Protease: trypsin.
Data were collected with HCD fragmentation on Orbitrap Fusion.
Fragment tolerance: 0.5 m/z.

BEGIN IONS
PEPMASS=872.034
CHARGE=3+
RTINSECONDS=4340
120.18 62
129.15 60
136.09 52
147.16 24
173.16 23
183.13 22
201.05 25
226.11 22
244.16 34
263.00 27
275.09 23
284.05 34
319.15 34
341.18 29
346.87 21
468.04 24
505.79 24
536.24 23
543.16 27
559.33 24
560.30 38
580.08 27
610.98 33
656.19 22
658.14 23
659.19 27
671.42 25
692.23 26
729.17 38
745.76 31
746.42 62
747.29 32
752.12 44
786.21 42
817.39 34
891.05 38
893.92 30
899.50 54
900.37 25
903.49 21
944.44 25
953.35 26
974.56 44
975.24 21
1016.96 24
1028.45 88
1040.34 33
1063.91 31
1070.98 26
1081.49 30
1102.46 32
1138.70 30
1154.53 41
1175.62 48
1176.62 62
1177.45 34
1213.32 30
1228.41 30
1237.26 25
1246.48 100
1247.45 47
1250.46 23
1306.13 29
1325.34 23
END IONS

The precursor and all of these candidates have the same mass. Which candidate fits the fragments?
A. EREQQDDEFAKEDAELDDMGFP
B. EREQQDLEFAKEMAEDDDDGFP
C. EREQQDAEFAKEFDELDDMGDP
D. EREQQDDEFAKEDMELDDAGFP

Option: B; peptide: EREQQDLEFAKEMAEDDDDGFP. Matching the b and y ions to the spectrum gives 7 for A, 13 for B, 5 for C and 8 for D.

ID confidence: 99%
Labelled peaks:
| m/z | ion |
|---|---|
| 263.00 | y2 |
| 543.16 | b4 |
| 671.42 | b5 |
| 786.21 | b6 |
| 899.50 | b7 |
| 1028.45 | b8 |
| 1175.62 | b9 |
| 1246.48 | b10 |
| 752.12 | b12(2+) |
| 975.24 | b16(2+) |
| 1176.62 | b20(2+) |
| 1250.46 | b21(2+) |
| 120.18 | F immonium |
| 900.37 | b7 isotope |
| 1247.45 | b10 isotope |